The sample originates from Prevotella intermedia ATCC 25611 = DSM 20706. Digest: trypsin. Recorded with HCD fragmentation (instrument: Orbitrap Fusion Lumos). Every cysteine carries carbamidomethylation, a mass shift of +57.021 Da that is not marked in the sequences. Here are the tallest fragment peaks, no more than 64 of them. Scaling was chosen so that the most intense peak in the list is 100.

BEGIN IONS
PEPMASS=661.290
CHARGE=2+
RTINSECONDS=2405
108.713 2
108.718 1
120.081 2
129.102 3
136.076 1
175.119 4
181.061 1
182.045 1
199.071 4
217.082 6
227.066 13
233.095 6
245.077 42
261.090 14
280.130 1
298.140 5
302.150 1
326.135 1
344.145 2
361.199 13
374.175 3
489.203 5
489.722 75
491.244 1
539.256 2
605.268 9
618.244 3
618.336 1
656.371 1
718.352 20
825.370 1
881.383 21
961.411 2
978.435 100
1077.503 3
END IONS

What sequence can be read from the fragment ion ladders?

A precursor at m/z 661.290 with charge 2+ means a neutral mass of 1320.565 Da.

For the y series, read from the C-terminus and start from water plus a proton (19.018):
y1 175.119: +156.101 = R
y2 361.199: +186.080 = W
y4 605.268: +244.069 = maybe D + E, or M(+15.99) + P; order not shown
y5 718.352: +113.084 = L/I
y6 881.383: +163.031 = M(+31.99)
y7 978.435: +97.052 = P
y8 1077.503: +99.068 = V
Remainder from the last y ion to MH+: 244.07 = maybe D + E, or M(+15.99) + P; order not shown

We read the b series from the N-terminus, starting from a proton (1.007):
b2 245.077: +244.070 = maybe D + E, or M(+15.99) + P; order not shown
b3 344.145: +99.068 = V

What the steps support is [244.070 Da]VPM(diox)L[244.069 Da]WR; they leave the rest open. I and L are not distinguished.

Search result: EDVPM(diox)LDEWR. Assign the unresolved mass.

244.070: ED, 244.070 by calculation
244.069: DE, 244.070 by calculation
The peptide's calculated mass is 1320.566 Da.

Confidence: 0.90
Matched peaks: 175.119 y1, 217.082 a2, 227.066 b2-H2O, 233.095 int. PM(diox)-CO, 245.077 b2, 261.090 int. PM(diox), 326.135 b3-H2O, 344.145 b3, 361.199 y2, 374.175 int. PM(diox)L, 489.203 int. PM(diox)LD, 489.722 y7^2+, 539.256 y8^2+, 605.268 y4, 618.244 int. PM(diox)LDE, 718.352 y5, 881.383 y6, 961.411 y7-NH3, 978.435 y7, 1077.503 y8